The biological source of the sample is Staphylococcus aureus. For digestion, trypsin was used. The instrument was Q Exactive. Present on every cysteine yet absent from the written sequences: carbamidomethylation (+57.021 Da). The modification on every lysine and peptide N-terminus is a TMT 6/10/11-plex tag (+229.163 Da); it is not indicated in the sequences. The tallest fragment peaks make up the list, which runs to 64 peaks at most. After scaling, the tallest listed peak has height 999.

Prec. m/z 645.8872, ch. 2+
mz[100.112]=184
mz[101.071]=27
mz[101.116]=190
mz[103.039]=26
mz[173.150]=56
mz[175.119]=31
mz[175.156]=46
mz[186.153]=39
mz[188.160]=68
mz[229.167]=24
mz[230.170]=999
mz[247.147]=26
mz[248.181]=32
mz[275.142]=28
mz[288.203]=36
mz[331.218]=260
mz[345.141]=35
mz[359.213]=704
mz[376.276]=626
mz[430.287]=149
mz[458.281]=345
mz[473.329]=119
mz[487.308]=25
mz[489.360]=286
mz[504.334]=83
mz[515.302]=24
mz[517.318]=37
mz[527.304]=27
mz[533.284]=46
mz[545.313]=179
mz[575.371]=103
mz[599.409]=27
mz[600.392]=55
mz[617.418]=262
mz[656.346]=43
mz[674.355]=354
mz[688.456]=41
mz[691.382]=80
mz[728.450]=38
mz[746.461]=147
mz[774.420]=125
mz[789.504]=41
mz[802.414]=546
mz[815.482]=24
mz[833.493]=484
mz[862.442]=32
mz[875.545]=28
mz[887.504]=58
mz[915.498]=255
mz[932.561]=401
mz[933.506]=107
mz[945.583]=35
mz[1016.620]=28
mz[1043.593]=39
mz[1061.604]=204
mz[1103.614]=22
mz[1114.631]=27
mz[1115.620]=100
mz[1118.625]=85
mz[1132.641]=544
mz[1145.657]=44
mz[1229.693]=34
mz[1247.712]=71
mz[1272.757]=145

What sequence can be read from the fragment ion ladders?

With a charge of 2+, the precursor at m/z 645.8872 amounts to 1289.760 Da as a neutral molecule.

y series, C-terminal end first, starting from the mass of water plus a proton (19.018):
y1 376.276: +357.258 = K(+229.16)
y2 489.360: +113.084 = L/I
y3 617.418: +128.058 = Q
y4 746.461: +129.043 = E
y5 833.493: +87.032 = S
y6 932.561: +99.068 = V
Delta mass, final y ion to intact peptide (MH+): 358.21 = E with the terminal +229.16

From the N-terminus, the b series, with one proton (1.007) as its origin:
b1 359.213: +358.206 = E with the terminal +229.16
b2 458.281: +99.068 = V
b3 545.313: +87.032 = S
b4 674.355: +129.042 = E
b5 802.414: +128.059 = Q
b6 915.498: +113.084 = L/I
Delta mass, final b ion to full peptide (MH+ minus water): 357.26 = K(+229.16)

With a calculated mass of 1289.760 Da, EVSEQLK is the matched peptide. Telling L from I takes more than these masses.

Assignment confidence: near certain, 99%
Peaks accounted for:
y1: 376.276
y2: 489.360
y3: 617.418
y4: 746.461
y5: 833.493
y6: 932.561
b1: 359.213
b2: 458.281
b3: 545.313
b4: 674.355
b5: 802.414
b6: 915.498
y3-H2O: 599.409
y3-NH3: 600.392
y4-H2O: 728.450
y5-H2O: 815.482
b3-H2O: 527.304
b4-H2O: 656.346
a1: 331.218
a2: 430.287
a3: 517.318
a5: 774.420
a6: 887.504
int. SEQ: 345.141
imm. Q: 101.071
tag ion: 230.170